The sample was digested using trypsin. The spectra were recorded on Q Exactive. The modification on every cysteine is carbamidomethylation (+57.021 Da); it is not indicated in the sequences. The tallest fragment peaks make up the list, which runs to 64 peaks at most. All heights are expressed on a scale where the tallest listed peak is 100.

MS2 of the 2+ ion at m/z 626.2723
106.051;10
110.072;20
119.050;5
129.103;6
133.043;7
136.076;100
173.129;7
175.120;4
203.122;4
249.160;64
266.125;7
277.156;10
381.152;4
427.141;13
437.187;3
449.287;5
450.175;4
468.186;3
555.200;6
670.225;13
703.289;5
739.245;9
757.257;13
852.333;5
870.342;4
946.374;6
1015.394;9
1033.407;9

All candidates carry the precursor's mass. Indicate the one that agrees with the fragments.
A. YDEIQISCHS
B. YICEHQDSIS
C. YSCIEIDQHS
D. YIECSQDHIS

B: YICEHQDSIS. b and y ions matched in the spectrum: 1 for A, 6 for B, 1 for C and 3 for D.

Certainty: 99%
Peak annotations: 106.051 -> y1 | 110.072 -> Imm-H | 133.043 -> Imm-C(cam) | 136.076 -> Imm-Y | 249.160 -> a2 | 266.125 -> int HQ | 277.156 -> b2 | 381.152 -> int HQD | 427.141 -> int CEH | 437.187 -> b3 | 468.186 -> int HQDS | 555.200 -> int CEHQ | 703.289 -> b5 | 946.374 -> b7 | 1015.394 -> b8-H2O | 1033.407 -> b8